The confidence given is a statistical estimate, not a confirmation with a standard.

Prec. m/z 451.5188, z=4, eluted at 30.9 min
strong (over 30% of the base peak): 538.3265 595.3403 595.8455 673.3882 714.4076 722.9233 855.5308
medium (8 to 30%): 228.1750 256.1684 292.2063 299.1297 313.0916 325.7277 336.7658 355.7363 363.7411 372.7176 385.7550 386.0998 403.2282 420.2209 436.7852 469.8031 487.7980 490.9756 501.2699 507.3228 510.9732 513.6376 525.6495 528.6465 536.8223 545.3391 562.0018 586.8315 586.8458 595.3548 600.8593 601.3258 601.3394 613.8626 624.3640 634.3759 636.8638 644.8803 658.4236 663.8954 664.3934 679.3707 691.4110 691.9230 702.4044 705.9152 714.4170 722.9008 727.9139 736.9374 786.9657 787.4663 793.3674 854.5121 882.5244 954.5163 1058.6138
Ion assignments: 545.3391 -> y5, 658.4236 -> y6, 538.3265 -> y10++, 595.3403 -> y11++, 644.8803 -> y12++, 673.3882 -> y13++, 722.9233 -> y14++, 786.9657 -> y15++, 562.0018 -> b16+++, 854.5121 -> y8-NH3, 1058.6138 -> y10-NH3, 586.8315 -> y11-NH3++, 664.3934 -> y13-H2O++, 714.4076 -> y14-NH3++, 727.9139 -> b14-NH3++, 595.8455 -> y11++ isotope, 787.4663 -> y15++ isotope
Top candidate: MVKVGVNGFGRIGRLVT, probability 99%
PTMs: none | Elemental formula: C80H139N25O20S | Mass error: +6.2 ppm | Bond coverage: 9 of 16

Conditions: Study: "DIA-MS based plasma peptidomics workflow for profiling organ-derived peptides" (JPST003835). Species sampled: Mus musculus. Sample conditions: material: liver; extract: endogenous peptide extract. Digestion: none; peptides measured without protease treatment. Data acquired on timsTOF HT.